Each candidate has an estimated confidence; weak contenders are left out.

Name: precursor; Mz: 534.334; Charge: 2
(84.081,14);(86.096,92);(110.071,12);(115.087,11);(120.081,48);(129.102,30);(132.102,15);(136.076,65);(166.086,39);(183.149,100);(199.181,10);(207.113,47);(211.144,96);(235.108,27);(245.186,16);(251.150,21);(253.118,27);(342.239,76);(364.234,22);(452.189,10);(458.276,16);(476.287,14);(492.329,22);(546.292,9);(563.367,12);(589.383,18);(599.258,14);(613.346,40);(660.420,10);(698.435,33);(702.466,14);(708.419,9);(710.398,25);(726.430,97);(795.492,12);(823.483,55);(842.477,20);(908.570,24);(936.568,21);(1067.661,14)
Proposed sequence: YAKIHIPII (0.99)
Modified residues: none; Molecular formula: C53H86N12O11; Theoretical neutral mass: 1066.6539 Da; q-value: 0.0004; Source protein: Dolichyl-diphosphooligosaccharide--protein glycosyltransferase subunit STT3B (STT3B, Q8TCJ2); Location: 392-400; Species: Homo sapiens; Measured neutral mass: 1066.653 Da; Residues whose order the peaks leave open: Y1-A2, K3-I4
Annotated peaks: 132.102 (y1 +I) | 245.186 (y2 +I) | 342.239 (y3 +P) | 235.108 (b2 +YA) | 476.287 (b4 +KI) | 613.346 (b5 +H) | 726.430 (b6 +I) | 823.483 (b7 +P) | 936.568 (b8 +I) | 458.276 (b4-H2O) | 708.419 (b6-H2O) | 207.113 (a2) | 698.435 (a6) | 795.492 (a7) | 908.570 (a8) | 1067.661 (p) | 183.149 (IP-CO internal) | 211.144 (IP internal) | 251.150 (IH internal) | 364.234 (IHI internal) | 492.329 (KIHI internal) | 84.081 (Imm-K-NH3) | 86.096 (Imm-L/I) | 110.071 (Imm-H) | 136.076 (Imm-Y)

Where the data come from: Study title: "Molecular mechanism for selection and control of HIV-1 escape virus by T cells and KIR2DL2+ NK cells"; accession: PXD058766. Species listed for the study: Homo sapiens and Human immunodeficiency virus 1. Conditions of this sample: strain: CD4.221-C*12:02; material: B lymphoblastoid cells; treatment: HIV-1 NL4-3 PolV472A infection; genotype: virus Pol V472A mutant; time: 3 days post infection; extract: HLA class I peptides (W6/32 immunoprecipitation); fraction: even fraction pool. The samples were not digested with a protease. Measurements were performed with Q Exactive HF as the instrument.